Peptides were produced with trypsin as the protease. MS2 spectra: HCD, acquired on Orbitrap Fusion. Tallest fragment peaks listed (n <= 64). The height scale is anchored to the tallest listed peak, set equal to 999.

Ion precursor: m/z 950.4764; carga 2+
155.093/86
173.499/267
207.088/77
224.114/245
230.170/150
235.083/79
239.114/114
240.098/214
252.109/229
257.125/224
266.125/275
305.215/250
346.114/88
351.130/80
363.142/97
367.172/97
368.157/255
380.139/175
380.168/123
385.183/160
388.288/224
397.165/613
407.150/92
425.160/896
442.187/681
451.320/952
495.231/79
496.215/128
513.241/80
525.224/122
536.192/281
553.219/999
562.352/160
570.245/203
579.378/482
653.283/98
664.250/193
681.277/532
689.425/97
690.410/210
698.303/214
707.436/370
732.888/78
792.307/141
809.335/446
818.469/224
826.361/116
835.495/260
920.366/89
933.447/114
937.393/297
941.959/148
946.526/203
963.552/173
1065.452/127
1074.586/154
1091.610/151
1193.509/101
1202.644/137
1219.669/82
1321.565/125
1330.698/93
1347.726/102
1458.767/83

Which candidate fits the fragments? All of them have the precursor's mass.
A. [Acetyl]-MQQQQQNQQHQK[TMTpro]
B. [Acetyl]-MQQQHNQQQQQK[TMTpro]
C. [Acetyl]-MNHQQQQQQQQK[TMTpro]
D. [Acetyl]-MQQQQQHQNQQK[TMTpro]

Choice C ([Acetyl]-MNHQQQQQQQQK[TMTpro]).

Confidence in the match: 99%
Labelled peaks:
- 224.114: internal NH-CO
- 252.109: internal NH
- 257.125: internal QQ
- 266.125: internal HQ
- 305.215: tag ion
- 380.168: internal NHQ
- 385.183: internal QQQ
- 397.165: a3
- 407.150: b3-H2O
- 425.160: b3
- 451.320: y1
- 513.241: internal QQQQ
- 525.224: a4
- 536.192: b4-NH3
- 553.219: b4
- 562.352: y2-NH3
- 579.378: y2
- 653.283: a5
- 664.250: b5-NH3
- 681.277: b5
- 689.425: y3-H2O
- 690.410: y3-NH3
- 707.436: y3
- 792.307: b6-NH3
- 809.335: b6
- 818.469: y4-NH3
- 835.495: y4
- 920.366: b7-NH3
- 937.393: b7
- 941.959: parent-NH3 2+
- 946.526: y5-NH3
- 963.552: y5
- 1065.452: b8
- 1074.586: y6-NH3
- 1091.610: y6
- 1193.509: b9
- 1202.644: y7-NH3
- 1219.669: y7
- 1321.565: b10
- 1330.698: y8-NH3
- 1347.726: y8
- 1458.767: y9-NH3